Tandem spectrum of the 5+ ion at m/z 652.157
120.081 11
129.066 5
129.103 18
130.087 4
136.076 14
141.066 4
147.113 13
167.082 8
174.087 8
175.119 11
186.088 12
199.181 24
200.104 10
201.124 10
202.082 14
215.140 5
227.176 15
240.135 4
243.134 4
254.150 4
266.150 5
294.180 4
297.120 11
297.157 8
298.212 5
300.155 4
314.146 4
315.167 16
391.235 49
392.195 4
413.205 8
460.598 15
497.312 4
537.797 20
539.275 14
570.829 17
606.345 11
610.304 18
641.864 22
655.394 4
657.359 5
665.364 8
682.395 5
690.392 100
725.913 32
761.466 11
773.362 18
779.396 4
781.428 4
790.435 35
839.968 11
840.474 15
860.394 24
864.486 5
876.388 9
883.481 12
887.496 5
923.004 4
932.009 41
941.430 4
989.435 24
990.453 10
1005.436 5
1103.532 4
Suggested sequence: ILAAQGQLSAQGGAQPSVEAPAAPRPTATQLTR, 0.90
PTMs: none; Theoretical neutral mass: 3255.7324 Da; Taxon: Homo sapiens; Neutral mass: 3255.749 Da
Explained peaks: 129.066 -> internal GA, 175.119 -> y1, 186.088 -> internal QG, 199.181 -> a2, 200.104 -> internal AQ, 201.124 -> internal LS, 215.140 -> internal LT, 227.176 -> b2, 240.135 -> internal APA, 297.157 -> internal AQP, 298.212 -> b3, 300.155 -> internal VEA, 314.146 -> internal QGQ, 413.205 -> internal PSVE, 460.598 -> y13³⁺, 497.312 -> b5, 570.829 -> y10²⁺, 606.345 -> y11²⁺, 641.864 -> y12²⁺, 665.364 -> b7-NH3, 682.395 -> b7, 690.392 -> y13²⁺, 725.913 -> y14²⁺, 781.428 -> y15-H2O²⁺, 790.435 -> y7, 839.968 -> y16²⁺, 840.474 -> y16²⁺ iso1, 864.486 -> b9-H2O, 883.481 -> y17²⁺, 887.496 -> y8, 923.004 -> y18-H2O²⁺, 932.009 -> y18²⁺

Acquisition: The biological material was derived from Homo sapiens. The protease here was trypsin. Acquired with HCD fragmentation.